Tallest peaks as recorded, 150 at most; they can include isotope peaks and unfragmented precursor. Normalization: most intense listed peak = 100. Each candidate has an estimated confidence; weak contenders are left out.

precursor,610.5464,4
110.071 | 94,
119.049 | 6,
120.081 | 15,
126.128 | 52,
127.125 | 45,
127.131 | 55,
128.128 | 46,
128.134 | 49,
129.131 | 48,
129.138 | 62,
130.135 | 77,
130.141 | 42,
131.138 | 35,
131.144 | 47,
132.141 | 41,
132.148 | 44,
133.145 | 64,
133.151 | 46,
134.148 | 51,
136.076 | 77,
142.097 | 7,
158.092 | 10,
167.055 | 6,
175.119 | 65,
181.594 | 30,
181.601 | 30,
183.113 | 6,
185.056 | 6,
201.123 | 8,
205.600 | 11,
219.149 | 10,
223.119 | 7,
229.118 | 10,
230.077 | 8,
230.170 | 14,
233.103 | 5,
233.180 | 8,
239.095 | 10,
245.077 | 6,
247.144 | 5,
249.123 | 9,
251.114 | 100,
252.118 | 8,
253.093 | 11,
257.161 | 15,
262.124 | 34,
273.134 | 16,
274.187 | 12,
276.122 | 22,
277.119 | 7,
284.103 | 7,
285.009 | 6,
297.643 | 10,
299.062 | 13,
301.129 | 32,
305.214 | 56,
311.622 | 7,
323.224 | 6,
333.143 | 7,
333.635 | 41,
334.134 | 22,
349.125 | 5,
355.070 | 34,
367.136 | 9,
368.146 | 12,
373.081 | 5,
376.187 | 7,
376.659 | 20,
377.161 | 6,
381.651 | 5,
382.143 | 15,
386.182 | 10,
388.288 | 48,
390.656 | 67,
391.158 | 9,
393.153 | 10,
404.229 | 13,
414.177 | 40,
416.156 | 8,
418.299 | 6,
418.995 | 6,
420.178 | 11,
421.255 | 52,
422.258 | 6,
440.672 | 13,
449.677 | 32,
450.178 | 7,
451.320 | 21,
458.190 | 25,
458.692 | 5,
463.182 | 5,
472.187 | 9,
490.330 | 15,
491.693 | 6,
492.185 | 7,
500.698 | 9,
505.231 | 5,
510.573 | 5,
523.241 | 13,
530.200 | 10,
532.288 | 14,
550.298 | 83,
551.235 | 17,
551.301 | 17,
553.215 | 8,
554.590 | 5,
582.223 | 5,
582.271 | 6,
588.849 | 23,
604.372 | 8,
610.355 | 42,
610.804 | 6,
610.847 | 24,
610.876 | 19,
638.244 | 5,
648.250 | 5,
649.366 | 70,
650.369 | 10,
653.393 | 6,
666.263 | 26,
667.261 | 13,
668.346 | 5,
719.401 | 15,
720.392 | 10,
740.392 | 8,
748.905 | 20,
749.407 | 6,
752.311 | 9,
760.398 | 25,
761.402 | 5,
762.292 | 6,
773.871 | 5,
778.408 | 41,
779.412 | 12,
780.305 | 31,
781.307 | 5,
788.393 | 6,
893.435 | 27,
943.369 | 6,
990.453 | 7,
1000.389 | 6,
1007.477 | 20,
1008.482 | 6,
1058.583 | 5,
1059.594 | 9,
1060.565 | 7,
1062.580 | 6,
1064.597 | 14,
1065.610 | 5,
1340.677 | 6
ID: [+42.0106]-AHYHDNYGK[+304.2071]NDEVEFVR (99%)
Elemental formula: C102[13C]7H156N28[15N]2O34
Matched intensity: 78%
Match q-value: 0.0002
Organism: Mus musculus
Precursor neutral mass: 2438.156 Da
Residues the ladder does not order: A1-H2
Fragment assignments: 251.114 b2, 110.071 imm(H), 550.298 y4, 136.076 imm(Y), 130.135 reporter ion, 649.366 y5, 390.656 b6^2, 175.119 y1, 133.145 reporter ion, 129.138 reporter ion, 305.214 whole tag, 127.131 reporter ion, 126.128 reporter ion, 421.255 y3, 134.148 reporter ion, 128.134 reporter ion, 129.131 reporter ion, 131.144 reporter ion, 128.128 reporter ion, 133.151 reporter ion, 127.125 reporter ion, 132.148 reporter ion, 130.141 reporter ion, 333.635 b5^2, 132.141 reporter ion, 778.408 y6, 414.177 b3, 131.138 reporter ion, 301.129 HY internal, 780.305 b6, 893.435 y7, 666.263 b5, 458.190 NDEV internal, 760.398 y6-18, 334.134 b5^2 13C, 276.122 b4^2, 748.905 y10^2, 1007.477 y8, 551.301 y4 13C, 551.235 b4, 273.134 HY-28 internal, 719.401 GK[+304.2071]ND internal, 490.330 GK[+304.2071] internal, 120.081 imm(F), 382.143 b6-17^2, 257.161 y2-17, 532.288 y4-18, 404.229 y3-17, 667.261 b5 13C, 523.241 a4, 274.187 y2, 779.412 y6 13C, 253.093 HD internal, 229.118 EV internal, 720.392 y9^2, 386.182 a3, 219.149 FV-28 internal, 650.369 y5 13C, 158.092 y1-17, 530.200 YHDN internal, 391.158 b6^2 13C, 367.136 HDN internal, 249.123 EF-28 internal, 500.698 b8^2, 752.311 a6, 472.187 b7^2, 230.077 DN internal, 553.215 HYHD internal, 604.372 GK[+304.2071]N internal, 252.118 b2 13C, 416.156 YHD internal, 740.392 y10-17^2, 201.123 EV-28 internal, 492.185 b8-17^2, 223.119 a2, 277.119 EF internal, 376.187 VEF internal, 990.453 y8-17, 1000.389 b8, 245.077 DE internal, 422.258 y3 13C, 653.393 YGK[+304.2071] internal, 943.369 b7, 1008.482 y8 13C, 749.407 y10^2 13C, 762.292 b6-18, 491.693 b8-18^2, 505.231 EVEF internal, 781.307 b6 13C, 554.590 b11^3, 381.651 b6-18^2, 247.144 FV internal, 761.402 y6-18 13C, 648.250 b5-18, 773.871 b10^2, 463.182 b7-18^2, 233.103 b2-18

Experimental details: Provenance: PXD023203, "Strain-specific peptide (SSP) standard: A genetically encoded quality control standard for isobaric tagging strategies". Sample origin: Mus musculus. Sample conditions: material: liver; mixed channels: liver from 8 mouse strains (129S1/SvImJ, A/J, C57BL/6J, CAST/EiJ, NOD/ShiLtJ, NZO/HlLtJ, PWK/PhJ, WSB/EiJ). Proteolysis: trypsin. Instrument = Orbitrap Eclipse; fragmentation = HCD.